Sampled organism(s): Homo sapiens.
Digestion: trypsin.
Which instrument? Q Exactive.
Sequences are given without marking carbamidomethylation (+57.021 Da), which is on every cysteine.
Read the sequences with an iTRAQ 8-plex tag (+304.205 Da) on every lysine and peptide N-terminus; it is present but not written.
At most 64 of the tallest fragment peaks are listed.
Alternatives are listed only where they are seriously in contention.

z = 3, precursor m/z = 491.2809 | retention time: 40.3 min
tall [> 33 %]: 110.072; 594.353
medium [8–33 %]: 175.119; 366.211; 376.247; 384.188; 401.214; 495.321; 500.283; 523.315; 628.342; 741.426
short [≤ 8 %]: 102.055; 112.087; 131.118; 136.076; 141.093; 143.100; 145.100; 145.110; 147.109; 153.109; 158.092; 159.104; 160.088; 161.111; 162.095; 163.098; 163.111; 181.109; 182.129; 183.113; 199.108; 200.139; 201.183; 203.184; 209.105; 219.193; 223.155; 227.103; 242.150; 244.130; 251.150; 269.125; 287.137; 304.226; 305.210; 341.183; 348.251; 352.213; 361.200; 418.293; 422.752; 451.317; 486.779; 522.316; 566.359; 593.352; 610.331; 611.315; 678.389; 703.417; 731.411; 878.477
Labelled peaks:
175.119	y1+ +R
401.214	y3+ +PE
500.283	y4+ +V
628.342	y5+ +Q
741.426	y6+ +L
878.477	y7+ +H
376.247	b1+ +A
523.315	b2+ +F
594.353	b3+ +A
731.411	b4+ +H
366.211	b4++
422.752	b5++ +L
486.779	b6++ +Q
158.092	y1-NH3+
287.137	y2-NH3+
384.188	y3-NH3+
610.331	y5-H2O+
611.315	y5-NH3+
348.251	a1+
495.321	a2+
566.359	a3+
703.417	a4+
181.109	internal AH-CO
199.108	internal PE-CO
209.105	internal AH
223.155	internal HL-CO
227.103	internal PE
242.150	internal LQ
251.150	internal HL
102.055	imm E
110.072	imm H
112.087	imm R-NH3
305.210	intact tag
Best match: AFAHLQVPER, probability 99%
Modified residues: only the fixed ones
Calculated monoisotopic mass: 1470.8250 Da
Precursor error: -2.8 ppm
Intensity explained: 82%
Bond coverage: 8 of 9
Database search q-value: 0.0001
Protein match: Basement membrane-specific heparan sulfate proteoglycan core protein (HSPG2, P98160)
Residues: 3652-3661
Neutral mass: 1470.821 Da
Stretches of unproven order: P8-E9